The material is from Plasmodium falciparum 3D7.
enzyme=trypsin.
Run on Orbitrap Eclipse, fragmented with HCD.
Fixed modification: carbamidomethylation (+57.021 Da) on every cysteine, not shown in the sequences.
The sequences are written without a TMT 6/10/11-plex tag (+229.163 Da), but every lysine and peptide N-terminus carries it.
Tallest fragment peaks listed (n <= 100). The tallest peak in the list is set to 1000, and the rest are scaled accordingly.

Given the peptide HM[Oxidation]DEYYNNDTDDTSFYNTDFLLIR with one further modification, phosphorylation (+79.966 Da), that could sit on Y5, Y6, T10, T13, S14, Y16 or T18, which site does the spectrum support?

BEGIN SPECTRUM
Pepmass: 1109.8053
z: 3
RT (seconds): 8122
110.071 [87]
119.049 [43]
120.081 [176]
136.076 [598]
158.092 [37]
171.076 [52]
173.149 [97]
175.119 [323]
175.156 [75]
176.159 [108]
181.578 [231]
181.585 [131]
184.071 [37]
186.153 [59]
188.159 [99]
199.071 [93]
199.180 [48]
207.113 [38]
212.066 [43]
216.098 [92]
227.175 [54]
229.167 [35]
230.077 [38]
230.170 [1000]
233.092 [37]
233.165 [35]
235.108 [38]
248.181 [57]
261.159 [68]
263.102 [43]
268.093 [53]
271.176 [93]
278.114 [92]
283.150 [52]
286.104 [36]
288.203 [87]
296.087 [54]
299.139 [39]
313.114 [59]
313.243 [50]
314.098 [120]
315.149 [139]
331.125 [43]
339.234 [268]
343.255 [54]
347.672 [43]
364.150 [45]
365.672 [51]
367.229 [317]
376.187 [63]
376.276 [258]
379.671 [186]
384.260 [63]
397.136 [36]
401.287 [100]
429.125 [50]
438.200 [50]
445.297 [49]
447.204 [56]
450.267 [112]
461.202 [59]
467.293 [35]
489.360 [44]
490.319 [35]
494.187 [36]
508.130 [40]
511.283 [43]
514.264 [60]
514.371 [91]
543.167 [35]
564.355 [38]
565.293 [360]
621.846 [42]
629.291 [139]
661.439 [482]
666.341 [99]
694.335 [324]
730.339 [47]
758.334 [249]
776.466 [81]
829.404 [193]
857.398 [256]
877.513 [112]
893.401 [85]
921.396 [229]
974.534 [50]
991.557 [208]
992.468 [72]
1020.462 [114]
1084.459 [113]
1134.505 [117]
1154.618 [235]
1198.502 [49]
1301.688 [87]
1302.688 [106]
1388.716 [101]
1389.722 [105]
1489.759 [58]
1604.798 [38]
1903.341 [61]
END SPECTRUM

The fragment evidence, y12 at 1489.759 and y13 at 1604.798, agrees with T10 but not with T13. Evidence: b6 at 1084.459 and b7 at 1198.502. Fits T10. Does not fit Y6. The site that agrees with y11 at 1388.716, y12 at 1489.759 and y13 at 1604.798 is T10 and not S14. Site assignment: T10 (HM[Oxidation]DEYYNNDT[Phospho]DDTSFYNTDFLLIR).

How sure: high
Annotated peaks: 110.071 Imm-H; 120.081 Imm-F; 136.076 Imm-Y; 158.092 y1-NH3; 175.119 y1; 199.180 LL-CO internal; 207.113 SF-CO internal; 216.098 NT internal; 227.175 LL internal; 230.077 ND internal; 230.170 cleaved tag; 233.165 FL-CO internal; 235.108 SF internal; 261.159 FL internal; 263.102 DF internal; 271.176 y2-NH3; 278.114 YN internal; 288.203 y2; 313.114 NTD-H2O internal; 315.149 b3^2; 331.125 NTD internal; 339.234 a1; 364.150 TDF internal; 367.229 b1; 376.187 DFL internal; 379.671 b4^2; 384.260 y3-NH3; 401.287 y3; 450.267 b2-CH4SO; 461.202 b5^2; 494.187 YNTD internal; 514.264 b2; 514.371 y4; 565.293 b3-CH4SO; 629.291 b3; 661.439 y5; 694.335 b4-CH4SO; 730.339 a4; 758.334 b4; 776.466 y6; 857.398 b5-CH4SO; 877.513 y7; 893.401 a5; 921.396 b5; 974.534 y8-NH3; 991.557 y8; 1020.462 b6-CH4SO; 1084.459 b6; 1134.505 b7-CH4SO; 1154.618 y9; 1198.502 b7; 1301.688 y10; 1302.688 y10 M+1; 1388.716 y11; 1389.722 y11 M+1; 1489.759 y12; 1604.798 y13